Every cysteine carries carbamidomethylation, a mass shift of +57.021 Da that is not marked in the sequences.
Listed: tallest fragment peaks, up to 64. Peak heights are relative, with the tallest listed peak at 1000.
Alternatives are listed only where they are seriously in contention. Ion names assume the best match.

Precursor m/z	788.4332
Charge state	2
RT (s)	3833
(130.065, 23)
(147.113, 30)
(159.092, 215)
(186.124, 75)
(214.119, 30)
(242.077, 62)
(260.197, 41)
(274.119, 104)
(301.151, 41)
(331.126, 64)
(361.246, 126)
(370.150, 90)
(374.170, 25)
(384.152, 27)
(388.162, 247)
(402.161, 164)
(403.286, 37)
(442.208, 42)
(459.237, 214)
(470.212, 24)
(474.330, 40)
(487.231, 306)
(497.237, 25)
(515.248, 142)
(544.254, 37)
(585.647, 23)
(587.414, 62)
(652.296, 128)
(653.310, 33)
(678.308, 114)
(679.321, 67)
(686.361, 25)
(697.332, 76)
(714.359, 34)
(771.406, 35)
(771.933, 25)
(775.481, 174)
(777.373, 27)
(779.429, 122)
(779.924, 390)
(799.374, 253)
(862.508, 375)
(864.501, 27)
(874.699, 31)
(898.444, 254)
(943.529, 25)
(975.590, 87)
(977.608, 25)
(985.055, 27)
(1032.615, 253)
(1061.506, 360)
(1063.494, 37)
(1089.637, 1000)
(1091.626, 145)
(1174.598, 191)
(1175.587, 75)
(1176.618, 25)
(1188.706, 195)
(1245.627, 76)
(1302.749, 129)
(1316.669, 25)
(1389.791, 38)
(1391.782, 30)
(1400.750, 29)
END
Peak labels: 147.113 is y1; 260.197 is y2; 361.246 is y3; 474.330 is y4; 587.414 is y5; 775.481 is y7; 862.508 is y8; 975.590 is y9; 1032.615 is y10; 1089.637 is y11; 1188.706 is y12; 1302.749 is y13; 1389.791 is y14; 274.119 is b2; 388.162 is b3; 487.231 is b4; 544.254 is b5; 714.359 is b7; 1316.669 is b13; 370.150 is b3-H2O; 697.332 is b7-NH3; 459.237 is a4; 686.361 is a7; 779.429 is precursor-H2O++; 779.924 is precursor-NH3++; 186.124 is int. NV-CO; 214.119 is int. NV; 301.151 is int. SNV; 159.092 is W immonium
Plausible peptides: {"WSNVGGLSGMILTLK": "secure, 99%"}
Mass error: +1.8 ppm; Intensity explained: 63%; Backbone bonds with an ion: 13 of 14; Source protein: Zinc phosphodiesterase ELAC protein 2 (ELAC2, Q9BQ52); Protein's organism: Homo sapiens; Neutral mass: 1574.852 Da

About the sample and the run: The sample originates from Homo sapiens. Fragmentation type: HCD.